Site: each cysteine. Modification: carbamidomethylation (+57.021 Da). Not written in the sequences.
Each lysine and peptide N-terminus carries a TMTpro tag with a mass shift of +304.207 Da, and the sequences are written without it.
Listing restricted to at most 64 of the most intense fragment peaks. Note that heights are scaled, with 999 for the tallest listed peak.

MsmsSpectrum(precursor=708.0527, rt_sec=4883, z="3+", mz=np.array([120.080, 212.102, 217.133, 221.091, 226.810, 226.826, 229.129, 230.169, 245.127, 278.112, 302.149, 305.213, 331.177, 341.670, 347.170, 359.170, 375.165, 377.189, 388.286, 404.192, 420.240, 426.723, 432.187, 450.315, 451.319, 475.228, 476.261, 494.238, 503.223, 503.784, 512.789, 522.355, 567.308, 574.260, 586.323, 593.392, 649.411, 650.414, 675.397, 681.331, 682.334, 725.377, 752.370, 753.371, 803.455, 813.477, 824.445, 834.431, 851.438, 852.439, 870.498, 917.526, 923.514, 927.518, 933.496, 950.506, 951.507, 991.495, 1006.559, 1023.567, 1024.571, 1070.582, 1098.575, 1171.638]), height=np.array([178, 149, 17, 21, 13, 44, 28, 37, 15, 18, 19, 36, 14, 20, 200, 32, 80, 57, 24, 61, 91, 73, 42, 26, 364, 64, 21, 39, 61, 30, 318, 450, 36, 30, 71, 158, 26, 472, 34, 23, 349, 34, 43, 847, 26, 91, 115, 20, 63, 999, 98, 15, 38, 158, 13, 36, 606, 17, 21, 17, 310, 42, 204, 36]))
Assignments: 451.319 = y1, 522.355 = y2, 593.392 = y3, 650.414 = y4, 813.477 = y5, 870.498 = y6, 927.518 = y7, 1024.571 = y8, 512.789 = y8²⁺, 1171.638 = y9, 586.323 = y9²⁺, 420.240 = b1, 567.308 = b2, 682.334 = b3, 753.371 = b4, 852.439 = b5, 951.507 = b6, 1098.575 = b7, 834.431 = b5-H2O, 933.496 = b6-H2O, 725.377 = a4, 824.445 = a5, 923.514 = a6, 1070.582 = a7, 212.102 = internal PGG, 217.133 = internal FP-CO, 221.091 = internal GY, 245.127 = internal FP, 278.112 = internal GGY, 302.149 = internal FPG, 359.170 = internal FPGG, 375.165 = internal PGGY, 432.187 = internal PGGYG, 503.223 = internal PGGYGA, 120.080 = imm F, 305.213 = tag ion
Proposed peptide: DFDAVVFPGGYGAAK (99%)
Mods: only the fixed ones
Elemental formula: C87[13C]14H150N18[15N]4O27
Theoretical neutral mass: 2121.1392 Da
Matched intensity: 86%
Cleavages seen: 14 of 14
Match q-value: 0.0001
Observed mass: 2121.136 Da
Order not shown by the fragments: none

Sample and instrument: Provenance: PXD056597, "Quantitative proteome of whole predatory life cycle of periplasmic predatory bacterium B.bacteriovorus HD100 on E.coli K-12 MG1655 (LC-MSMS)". Taxonomy: Bdellovibrio bacteriovorus HD100. The digesting enzyme was trypsin. Acquired on Orbitrap Fusion Lumos.